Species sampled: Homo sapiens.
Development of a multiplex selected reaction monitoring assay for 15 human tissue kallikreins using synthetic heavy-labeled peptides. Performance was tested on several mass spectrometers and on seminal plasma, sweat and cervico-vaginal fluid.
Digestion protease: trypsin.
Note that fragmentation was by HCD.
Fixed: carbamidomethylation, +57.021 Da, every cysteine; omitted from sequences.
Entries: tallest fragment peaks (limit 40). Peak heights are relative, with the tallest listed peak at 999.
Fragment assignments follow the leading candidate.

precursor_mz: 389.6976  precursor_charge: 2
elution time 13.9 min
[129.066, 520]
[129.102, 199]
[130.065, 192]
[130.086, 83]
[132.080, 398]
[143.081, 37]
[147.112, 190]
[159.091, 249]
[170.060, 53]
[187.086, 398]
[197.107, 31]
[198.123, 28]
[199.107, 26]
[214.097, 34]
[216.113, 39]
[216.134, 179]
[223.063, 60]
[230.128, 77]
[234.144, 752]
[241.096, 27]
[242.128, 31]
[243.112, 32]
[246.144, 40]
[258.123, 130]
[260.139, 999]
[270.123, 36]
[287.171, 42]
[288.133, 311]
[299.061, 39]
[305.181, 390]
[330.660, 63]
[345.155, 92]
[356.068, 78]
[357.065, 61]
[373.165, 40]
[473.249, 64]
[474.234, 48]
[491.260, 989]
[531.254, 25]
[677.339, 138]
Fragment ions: y1+ +K 147.112, y2+ +S 234.144, y3+ +A 305.181, y4+ +W 491.260, y5+ +W 677.339, b2+ +TW 288.133, y1-H2O+ 129.102, y1-NH3+ 130.086, y2-H2O+ 216.134, y3-H2O+ 287.171, y4-H2O+ 473.249, y4-NH3+ 474.234, y5-NH3++ 330.660, b2-H2O+ 270.123, a2+ 260.139, internal-WA-CO 230.128, internal-WA 258.123, internal-WAS 345.155, internal-WW 373.165, immonium W 159.091
Best candidate: TWWASK
Confidence in the match: very high, 99%
PTMs: none
Chemical formula: C38H51N9O9
Matched intensity: 70%
Bonds covered: 5 of 5
Protein: Collagen alpha-2(V) chain (COL5A2, P05997)
Protein positions: 1348-1353
Taxon: Homo sapiens
Neutral mass: 777.381 Da
Order taken from the database: none